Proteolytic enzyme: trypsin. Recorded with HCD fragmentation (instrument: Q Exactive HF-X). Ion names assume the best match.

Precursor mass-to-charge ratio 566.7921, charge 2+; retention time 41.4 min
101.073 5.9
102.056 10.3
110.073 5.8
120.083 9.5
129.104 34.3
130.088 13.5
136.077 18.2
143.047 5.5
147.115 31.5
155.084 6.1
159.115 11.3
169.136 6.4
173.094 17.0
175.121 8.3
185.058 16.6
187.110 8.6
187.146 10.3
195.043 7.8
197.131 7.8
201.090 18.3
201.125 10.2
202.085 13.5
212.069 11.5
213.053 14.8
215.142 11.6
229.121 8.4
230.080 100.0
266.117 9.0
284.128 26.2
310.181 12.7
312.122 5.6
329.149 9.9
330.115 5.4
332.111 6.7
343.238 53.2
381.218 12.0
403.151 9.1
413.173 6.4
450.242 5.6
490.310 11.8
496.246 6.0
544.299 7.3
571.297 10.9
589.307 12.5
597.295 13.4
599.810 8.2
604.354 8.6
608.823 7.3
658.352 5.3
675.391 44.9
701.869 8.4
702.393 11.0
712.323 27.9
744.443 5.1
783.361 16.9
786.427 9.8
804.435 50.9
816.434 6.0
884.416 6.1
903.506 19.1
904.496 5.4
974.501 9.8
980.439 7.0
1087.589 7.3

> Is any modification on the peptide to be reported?
Modifications to report: none.

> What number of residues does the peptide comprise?
Residues: 10.

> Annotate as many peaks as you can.
147.115 y1 +K, 343.238 y3 +PV, 490.310 y4 +F, 604.354 y5 +N, 675.391 y6 +A, 804.435 y7 +E, 903.506 y8 +V, 230.080 b2 +DN, 329.149 b3 +V, 129.104 y1-H2O, 130.088 y1-NH3, 786.427 y7-H2O, 212.069 b2-H2O, 213.053 b2-NH3, 312.122 b3-NH3, 202.085 a2, 169.136 int PV-CO, 173.094 int EA-CO, 197.131 int PV, 201.090 int EA, 201.125 int VE-CO, 229.121 int VE, 102.056 imm. E, 120.083 imm. F

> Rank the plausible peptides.
DNVEANFPVK (0.99)

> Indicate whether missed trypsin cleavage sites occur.
It has none.

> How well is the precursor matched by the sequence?
Theory gives m/z 566.7853; the error is then +12.0 ppm.